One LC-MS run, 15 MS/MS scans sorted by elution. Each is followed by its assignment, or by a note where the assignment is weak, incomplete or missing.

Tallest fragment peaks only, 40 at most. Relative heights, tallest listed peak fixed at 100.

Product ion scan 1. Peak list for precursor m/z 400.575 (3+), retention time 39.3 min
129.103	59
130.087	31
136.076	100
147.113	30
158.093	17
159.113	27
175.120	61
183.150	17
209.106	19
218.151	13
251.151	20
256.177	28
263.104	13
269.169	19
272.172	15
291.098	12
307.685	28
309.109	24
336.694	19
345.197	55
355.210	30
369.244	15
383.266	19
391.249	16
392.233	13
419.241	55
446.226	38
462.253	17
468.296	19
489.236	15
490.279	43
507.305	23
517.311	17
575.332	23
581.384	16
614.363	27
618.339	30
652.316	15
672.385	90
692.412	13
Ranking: {"RVYAQLLHAK via the M+1 peak": "99%"}
Elemental formula: C55H91N17O13 | Monoisotopic mass: 1197.6982 Da | Species: Bombyx mori | Observed mass: 1198.703 Da (M+1 peak)
Ion assignments: 136.076 -> Y immonium | 129.103 -> y1-H2O | 419.241 -> b3 | 490.279 -> b4 | 130.087 -> y1-NH3 | 355.210 -> y3 | 147.113 -> y1 | 618.339 -> b5 | 256.177 -> b2 | 468.296 -> y4 | 581.384 -> y5 | 391.249 -> a3 | 692.412 -> y6-NH3 | 218.151 -> y2

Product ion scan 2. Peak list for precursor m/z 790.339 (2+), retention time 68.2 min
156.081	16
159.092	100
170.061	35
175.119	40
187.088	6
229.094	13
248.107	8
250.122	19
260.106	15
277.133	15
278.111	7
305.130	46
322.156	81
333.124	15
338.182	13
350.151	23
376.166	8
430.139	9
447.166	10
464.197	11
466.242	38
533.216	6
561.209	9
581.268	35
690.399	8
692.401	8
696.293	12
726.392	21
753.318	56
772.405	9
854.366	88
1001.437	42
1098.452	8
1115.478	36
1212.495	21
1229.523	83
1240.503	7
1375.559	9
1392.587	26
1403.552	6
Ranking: {"WYNNFTGDDQYR via the M+1 peak": "99%"}
Elemental formula: C71H91N19O23 | Monoisotopic mass: 1577.6535 Da | Species: Bombyx mori | Observed mass: 1578.663 Da (M+1 peak)
Ion assignments: 159.092 -> W immonium | 854.366 -> y7 | 1229.523 -> y10 | 322.156 -> a2 | 753.318 -> y6 | 1001.437 -> y8 | 175.119 -> y1 | 466.242 -> y3 | 1115.478 -> y9 | 581.268 -> y4 | 1392.587 -> y11 | 350.151 -> b2 | 1212.495 -> y10-NH3 | 338.182 -> y2 | 229.094 -> NN internal | 696.293 -> y5 | 464.197 -> b3 | 447.166 -> b3-NH3 | 561.209 -> b4-NH3 | 1375.559 -> y11-NH3 | 1098.452 -> y9-NH3 | 376.166 -> NNF internal

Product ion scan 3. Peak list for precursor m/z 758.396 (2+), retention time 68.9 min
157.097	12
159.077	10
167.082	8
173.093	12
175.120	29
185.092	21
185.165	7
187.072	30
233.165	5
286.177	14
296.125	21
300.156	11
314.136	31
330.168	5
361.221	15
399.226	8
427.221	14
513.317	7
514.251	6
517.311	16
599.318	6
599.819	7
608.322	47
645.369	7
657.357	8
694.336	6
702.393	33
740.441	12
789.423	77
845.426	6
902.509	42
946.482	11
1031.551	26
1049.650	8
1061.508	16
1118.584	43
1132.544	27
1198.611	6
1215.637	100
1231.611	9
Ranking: {"GEIPSELSGQGVSVR via the M+1 peak": "99%"}
Elemental formula: C63H107N19O24 | Monoisotopic mass: 1513.7736 Da | Observed mass: 1514.777 Da (M+1 peak)
Ion assignments: 1215.637 -> y12 | 789.423 -> y8 | 608.322 -> y12^2 | 1118.584 -> y11 | 902.509 -> y9 | 702.393 -> y7 | 314.136 -> PSE internal | 187.072 -> b2 | 175.120 -> y1 | 1031.551 -> y10 | 296.125 -> PSE-H2O internal | 185.092 -> PS internal | 517.311 -> y5 | 361.221 -> y3 | 286.177 -> VSV internal | 427.221 -> EIPS internal | 157.097 -> GV internal | 300.156 -> b3 | 159.077 -> a2 | 167.082 -> PS-H2O internal | 645.369 -> y6 | 599.819 -> y12-H2O^2 M+1 | 1198.611 -> y12-NH3 | 599.318 -> y12-H2O^2 | 514.251 -> PSELS internal | 330.168 -> SEL internal

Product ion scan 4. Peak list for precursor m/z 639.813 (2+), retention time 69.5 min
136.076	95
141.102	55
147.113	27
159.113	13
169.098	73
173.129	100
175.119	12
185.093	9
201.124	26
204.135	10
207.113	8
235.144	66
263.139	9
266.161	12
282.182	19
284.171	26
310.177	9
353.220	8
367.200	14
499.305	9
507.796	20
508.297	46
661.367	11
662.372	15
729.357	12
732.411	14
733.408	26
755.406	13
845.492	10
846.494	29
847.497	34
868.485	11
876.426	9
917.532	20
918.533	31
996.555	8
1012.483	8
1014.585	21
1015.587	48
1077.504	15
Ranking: {"TVNSFSFQYGK via the M+1 peak": "90%"}
Elemental formula: C59H84N14O18 | Monoisotopic mass: 1276.6088 Da | Species: Bombyx mori | Observed mass: 1277.611 Da (M+1 peak)
Ion assignments: 173.129 -> a2 | 136.076 -> Y immonium | 147.113 -> y1 | 201.124 -> b2 | 1077.504 -> y9 | 367.200 -> y3 | 729.357 -> y6 | 204.135 -> y2 | 876.426 -> y7

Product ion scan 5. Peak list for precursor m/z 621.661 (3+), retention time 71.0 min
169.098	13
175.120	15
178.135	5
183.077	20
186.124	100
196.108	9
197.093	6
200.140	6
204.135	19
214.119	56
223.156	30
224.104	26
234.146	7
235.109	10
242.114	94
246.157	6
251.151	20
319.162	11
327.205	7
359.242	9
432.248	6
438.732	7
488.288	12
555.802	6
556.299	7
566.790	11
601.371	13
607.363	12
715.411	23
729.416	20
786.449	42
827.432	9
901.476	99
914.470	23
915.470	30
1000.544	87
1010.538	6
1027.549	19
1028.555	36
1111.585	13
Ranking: {"HILTAAHC[Carbamidomethyl]IDPSIIDGK via the M+2 peak": "85%"}
Elemental formula: C81H133N23O25S | Monoisotopic mass: 1859.9564 Da | Species: Bombyx mori | Observed mass: 1861.961 Da (M+2 peak)
Ion assignments: 186.124 -> y2-H2O | 223.156 -> a2 | 251.151 -> b2 | 729.416 -> y7 | 204.135 -> y2 | 607.363 -> b6 | 319.162 -> y3 | 566.790 -> b10^2 | 432.248 -> y4

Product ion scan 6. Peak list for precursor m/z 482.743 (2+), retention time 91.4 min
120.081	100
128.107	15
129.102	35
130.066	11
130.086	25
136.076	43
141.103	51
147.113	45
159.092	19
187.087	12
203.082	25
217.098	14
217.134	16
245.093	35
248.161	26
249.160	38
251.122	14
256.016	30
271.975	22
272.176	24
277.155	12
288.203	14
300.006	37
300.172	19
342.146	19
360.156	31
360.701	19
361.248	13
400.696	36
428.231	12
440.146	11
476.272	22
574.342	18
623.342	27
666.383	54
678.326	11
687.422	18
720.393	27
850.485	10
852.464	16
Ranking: {"FN[Ammonia-loss]PFDLTK": "75%"}
Observed mass: 963.471 Da
Ion assignments: 120.081 -> F immonium | 147.113 -> y1 | 400.696 -> y7-NH3^2 | 245.093 -> b2 | 129.102 -> y1-H2O | 360.156 -> PFD internal | 623.342 -> y5 | 720.393 -> y6 | 248.161 -> y2 | 130.086 -> y1-NH3 | 476.272 -> y4 | 342.146 -> b3 | 360.701 -> y6^2 | 217.098 -> a2 | 361.248 -> y3

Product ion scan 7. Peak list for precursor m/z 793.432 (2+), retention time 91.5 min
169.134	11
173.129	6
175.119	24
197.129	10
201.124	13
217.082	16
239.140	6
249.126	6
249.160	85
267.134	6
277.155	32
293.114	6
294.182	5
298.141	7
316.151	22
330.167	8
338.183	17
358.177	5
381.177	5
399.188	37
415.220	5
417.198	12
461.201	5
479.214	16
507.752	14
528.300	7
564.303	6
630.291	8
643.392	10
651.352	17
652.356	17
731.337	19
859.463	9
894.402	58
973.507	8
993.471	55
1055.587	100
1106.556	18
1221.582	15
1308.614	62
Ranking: {"TDLSIPVTDQNIIR via the M+1 peak": "99%"}
Elemental formula: C68H117N19O24 | Monoisotopic mass: 1583.8519 Da | Species: Bombyx mori | Observed mass: 1584.849 Da (M+1 peak)
Ion assignments: 1055.587 -> y9 | 399.188 -> b4-H2O | 175.119 -> y1 | 316.151 -> DLS internal | 217.082 -> b2 | 417.198 -> b4 | 643.392 -> y5 | 859.463 -> y7 | 330.167 -> b3 | 528.300 -> y9^2 | 298.141 -> DLS-H2O internal

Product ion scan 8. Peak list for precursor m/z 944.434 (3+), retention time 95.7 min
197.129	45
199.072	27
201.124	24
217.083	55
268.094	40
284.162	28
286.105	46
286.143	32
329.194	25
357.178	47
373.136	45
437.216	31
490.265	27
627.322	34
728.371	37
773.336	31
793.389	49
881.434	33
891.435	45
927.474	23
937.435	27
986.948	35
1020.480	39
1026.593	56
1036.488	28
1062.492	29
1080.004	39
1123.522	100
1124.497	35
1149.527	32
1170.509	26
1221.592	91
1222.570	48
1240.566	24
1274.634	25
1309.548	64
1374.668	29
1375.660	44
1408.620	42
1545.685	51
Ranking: {"GIDWYFM[Carbamidomethyl]PVVNPDGYEYTHTVDR": "25%", "GIDWYFMPVVNPD[Carbamidomethyl]GYEYTHTVDR": "10%"}
Observed mass: 2830.280 Da
Ion assignments (first sequence): 1222.570 -> y10-H2O | 891.435 -> y7 | 1020.480 -> y8 | 728.371 -> y6 | 627.322 -> y5 | 286.143 -> b3 | 437.216 -> y7-H2O^2 | 490.265 -> y4 | 1240.566 -> y10

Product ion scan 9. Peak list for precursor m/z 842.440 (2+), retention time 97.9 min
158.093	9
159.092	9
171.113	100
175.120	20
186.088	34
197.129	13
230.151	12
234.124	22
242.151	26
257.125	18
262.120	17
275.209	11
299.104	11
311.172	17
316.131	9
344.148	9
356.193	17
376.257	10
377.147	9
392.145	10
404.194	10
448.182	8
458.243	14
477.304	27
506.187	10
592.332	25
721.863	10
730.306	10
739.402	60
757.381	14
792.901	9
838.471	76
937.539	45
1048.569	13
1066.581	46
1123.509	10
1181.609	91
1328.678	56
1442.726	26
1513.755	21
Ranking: {"VAANFDEVVFDTTKK": "90%"}
Elemental formula: C76H118N18O25 | Monoisotopic mass: 1682.8516 Da | Observed mass: 1682.865 Da | Peptide ends: one end was not made by the enzyme
Ion assignments: 171.113 -> b2 | 1181.609 -> y10 | 838.471 -> y7 | 739.402 -> y6 | 1328.678 -> y11 | 1066.581 -> y9 | 937.539 -> y8 | 186.088 -> AN internal | 477.304 -> y4 | 1442.726 -> y12 | 242.151 -> b3 | 592.332 -> y5 | 234.124 -> NF-CO internal | 1513.755 -> y13 | 257.125 -> AAN internal | 262.120 -> NF internal | 356.193 -> b4 | 757.381 -> y13^2 | 1048.569 -> y9-H2O | 230.151 -> TK internal | 275.209 -> y2 | 392.145 -> FDE internal | 376.257 -> y3 | 404.194 -> AANF internal | 506.187 -> NFDE internal | 721.863 -> y12^2 | 730.306 -> b7-NH3 | 344.148 -> DEV internal | 792.901 -> y14^2 | 158.093 -> AN-CO internal | 377.147 -> NFD internal | 448.182 -> ANFD internal

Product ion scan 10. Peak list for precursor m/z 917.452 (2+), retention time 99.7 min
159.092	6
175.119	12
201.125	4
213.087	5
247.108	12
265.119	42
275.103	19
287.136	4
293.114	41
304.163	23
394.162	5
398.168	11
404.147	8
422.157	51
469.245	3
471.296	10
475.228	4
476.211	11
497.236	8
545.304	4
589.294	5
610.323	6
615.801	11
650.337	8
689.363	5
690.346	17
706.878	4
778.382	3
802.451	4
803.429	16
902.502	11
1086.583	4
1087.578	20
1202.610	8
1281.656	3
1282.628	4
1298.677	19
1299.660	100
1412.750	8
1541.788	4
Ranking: {"EYELAHPDAYNTRVR": "50%"}
Observed mass: 1832.889 Da
Ion assignments: 1299.660 -> y11 | 422.157 -> b3 | 265.119 -> a2 | 293.114 -> b2 | 275.103 -> b2-H2O | 175.119 -> y1 | 404.147 -> b3-H2O | 650.337 -> y11^2 | 1412.750 -> y12 | 394.162 -> a3 | 213.087 -> PD internal | 706.878 -> y12^2 | 1541.788 -> y13 | 1282.628 -> y11-NH3 | 1281.656 -> y11-H2O

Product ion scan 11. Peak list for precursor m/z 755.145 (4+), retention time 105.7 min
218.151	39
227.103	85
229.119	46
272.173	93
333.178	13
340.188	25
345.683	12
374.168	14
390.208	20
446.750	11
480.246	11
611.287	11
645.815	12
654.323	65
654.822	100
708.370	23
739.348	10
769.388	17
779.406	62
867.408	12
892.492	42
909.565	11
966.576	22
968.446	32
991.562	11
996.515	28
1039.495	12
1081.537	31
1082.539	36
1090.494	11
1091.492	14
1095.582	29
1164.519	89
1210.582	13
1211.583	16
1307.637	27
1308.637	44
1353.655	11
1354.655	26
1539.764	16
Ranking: {"HENLTLALVSSQAIGC[Carbamidomethyl]NIVNIDAHDLAK via the M+1 peak": "90%"}
Elemental formula: C129H214N38O43S | Monoisotopic mass: 3015.5448 Da | Species: Bombyx mori | Observed mass: 3016.551 Da (M+1 peak)
Ion assignments: 779.406 -> b7 | 892.492 -> b8 | 218.151 -> y2 | 1095.582 -> y10 | 996.515 -> y9 | 708.370 -> b6 | 390.208 -> b7^2 | 769.388 -> y7 | 1539.764 -> y14 | 374.168 -> SSQA internal | 345.683 -> b6-H2O^2 | 991.562 -> b9 | 446.750 -> b8^2

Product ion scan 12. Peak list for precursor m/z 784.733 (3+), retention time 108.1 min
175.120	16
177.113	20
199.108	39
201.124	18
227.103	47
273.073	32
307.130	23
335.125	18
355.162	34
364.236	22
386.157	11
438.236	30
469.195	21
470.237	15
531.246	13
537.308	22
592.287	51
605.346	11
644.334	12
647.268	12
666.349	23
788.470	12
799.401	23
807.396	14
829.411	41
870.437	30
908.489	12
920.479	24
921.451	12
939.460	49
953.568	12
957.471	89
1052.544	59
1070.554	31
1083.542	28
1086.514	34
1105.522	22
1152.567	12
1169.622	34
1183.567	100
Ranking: {"[Acetyl]-EYLTLHASLVPEQYEVSGFK": "85%"}
Elemental formula: C109H162N24O34 | Monoisotopic mass: 2351.1685 Da | Species: Bombyx mori | Observed mass: 2351.177 Da
Ion assignments: 1183.567 -> y10 | 957.471 -> b8 | 1052.544 -> b9-H2O | 592.287 -> y10^2 | 939.460 -> b8-H2O | 227.103 -> PE internal | 829.411 -> y7 | 199.108 -> PE-CO internal | 355.162 -> PEQ internal | 1086.514 -> y9 | 1169.622 -> b10 | 1070.554 -> b9 | 438.236 -> y4 | 870.437 -> b7 | 666.349 -> y6 | 799.401 -> b6 | 307.130 -> a2 | 537.308 -> y5 | 335.125 -> b2 | 201.124 -> SL internal | 470.237 -> b8-H2O^2 | 531.246 -> b4-H2O | 647.268 -> PEQYE internal | 644.334 -> b5-H2O

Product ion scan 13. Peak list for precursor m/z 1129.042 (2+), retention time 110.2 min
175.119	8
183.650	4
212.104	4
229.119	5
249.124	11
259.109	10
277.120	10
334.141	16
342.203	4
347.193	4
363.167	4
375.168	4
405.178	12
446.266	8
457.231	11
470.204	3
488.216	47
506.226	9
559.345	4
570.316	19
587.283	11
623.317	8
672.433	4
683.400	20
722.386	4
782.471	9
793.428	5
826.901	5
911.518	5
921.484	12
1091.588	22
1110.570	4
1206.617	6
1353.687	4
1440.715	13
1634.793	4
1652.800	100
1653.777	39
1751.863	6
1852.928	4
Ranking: {"[Acetyl]-AYGATVPDSFDGLGAAVGEVYR": "85%"}
Elemental formula: C101H149N25O34 | Monoisotopic mass: 2256.0699 Da | Species: Bombyx mori | Observed mass: 2256.069 Da
Ion assignments: 1652.800 -> y16 | 488.216 -> b5-H2O | 1091.588 -> y11 | 334.141 -> b3 | 1440.715 -> y14 | 405.178 -> b4 | 921.484 -> y9 | 249.124 -> a2 | 587.283 -> b6-H2O | 259.109 -> b2-H2O | 277.120 -> b2 | 506.226 -> b5 | 175.119 -> y1 | 623.317 -> y5 | 1751.863 -> y17 | 1206.617 -> y12 | 826.901 -> y16^2 | 793.428 -> y7 | 229.119 -> EV internal | 1852.928 -> y18 | 1353.687 -> y13 | 722.386 -> y6

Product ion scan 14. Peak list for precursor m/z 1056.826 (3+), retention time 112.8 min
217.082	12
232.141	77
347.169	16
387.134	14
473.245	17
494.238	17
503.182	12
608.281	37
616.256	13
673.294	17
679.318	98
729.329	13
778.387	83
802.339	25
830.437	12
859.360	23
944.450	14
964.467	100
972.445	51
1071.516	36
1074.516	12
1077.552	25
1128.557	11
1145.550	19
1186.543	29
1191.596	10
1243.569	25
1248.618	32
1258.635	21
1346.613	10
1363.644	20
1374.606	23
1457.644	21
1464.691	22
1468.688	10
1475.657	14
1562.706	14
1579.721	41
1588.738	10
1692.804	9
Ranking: {"YSDHGLEGIVDGMTIDTDGNLWVANFDGR via the M+1 peak": "99%"}
Elemental formula: C137H203N37O48S | Monoisotopic mass: 3166.4302 Da | Species: Bombyx mori | Observed mass: 3167.456 Da (M+1 peak)
Ion assignments: 964.467 -> y8 | 679.318 -> y6 | 778.387 -> y7 | 232.141 -> y2 | 972.445 -> b9 | 1579.721 -> y14 | 608.281 -> y5 | 1071.516 -> b10 | 1248.618 -> y11 | 1186.543 -> b11 | 1243.569 -> b12 | 802.339 -> b7 | 1077.552 -> y9 | 1374.606 -> b13 | 859.360 -> b8 | 1464.691 -> y13 | 1457.644 -> b14-H2O | 1363.644 -> y12 | 494.238 -> y4 | 673.294 -> b6 | 347.169 -> y3 | 1475.657 -> b14 | 1562.706 -> y14-NH3 | 944.450 -> a9 | 729.329 -> b14-H2O^2 | 217.082 -> DT internal | 1346.613 -> y12-NH3 | 1588.738 -> b15 | 1191.596 -> y10 | 1692.804 -> y15

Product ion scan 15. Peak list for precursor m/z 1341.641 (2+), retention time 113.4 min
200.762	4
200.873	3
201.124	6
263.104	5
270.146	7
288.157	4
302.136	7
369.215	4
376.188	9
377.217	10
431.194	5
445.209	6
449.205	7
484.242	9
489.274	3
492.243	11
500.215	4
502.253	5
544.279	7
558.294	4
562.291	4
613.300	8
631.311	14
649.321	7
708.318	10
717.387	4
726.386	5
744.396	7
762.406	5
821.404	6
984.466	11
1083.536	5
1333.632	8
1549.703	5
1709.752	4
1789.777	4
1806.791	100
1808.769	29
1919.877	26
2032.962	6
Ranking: {"SLSVDFILPC[Carbamidomethyl]SESYVYITDDTTR via the M+1 peak": "99%"}
Elemental formula: C118H181N27O42S | Monoisotopic mass: 2680.2578 Da | Observed mass: 2681.267 Da (M+1 peak)
Ion assignments: 1806.791 -> y15 | 1919.877 -> y16 | 631.311 -> b6-H2O | 984.466 -> y8 | 492.243 -> y4 | 377.217 -> y3 | 708.318 -> y6 | 484.242 -> b5-H2O | 376.188 -> DFI internal | 1333.632 -> y11 | 744.396 -> b7-H2O | 302.136 -> SVD internal | 449.205 -> SVDF internal | 270.146 -> b3-H2O | 649.321 -> b6 | 2032.962 -> y17 | 201.124 -> b2 | 821.404 -> y7 | 502.253 -> b5 | 263.104 -> DF internal | 762.406 -> b7 | 1083.536 -> y9 | 1549.703 -> y13 | 369.215 -> b4-H2O | 1709.752 -> y14 | 288.157 -> b3 | 1789.777 -> y15-NH3 | 489.274 -> DFIL internal

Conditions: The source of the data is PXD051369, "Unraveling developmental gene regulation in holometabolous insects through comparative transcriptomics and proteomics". Material from Bombyx mori was analysed. Experimental condition: material: whole animal; time: pupa, day 3 post-pupation; stage: pupa. Proteins were cut into peptides with trypsin. The spectra come from Orbitrap Exploris 480, and fragmentation was by HCD.